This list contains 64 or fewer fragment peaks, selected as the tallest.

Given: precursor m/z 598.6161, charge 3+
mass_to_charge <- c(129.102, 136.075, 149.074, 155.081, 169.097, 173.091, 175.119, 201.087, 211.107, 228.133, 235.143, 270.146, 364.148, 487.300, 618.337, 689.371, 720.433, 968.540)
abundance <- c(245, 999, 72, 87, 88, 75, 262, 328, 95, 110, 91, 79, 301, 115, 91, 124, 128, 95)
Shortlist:
1. AEYIPATDDEAMQALR [0.90]
Elemental formula: C76H120N20O28S
Theoretical neutral mass: 1792.8302 Da
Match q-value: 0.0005
Fragment assignments: immonium Y (136.075), b2 (201.087), b3 (364.148), y1 (175.119), y6 (689.371), y4 (487.300), y5 (618.337), int(PA) (169.097), int(PAT) (270.146), a2 (173.091)

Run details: The sample is from Microbacterium sp. The digestion used trypsin. Data were collected on Q Exactive HF.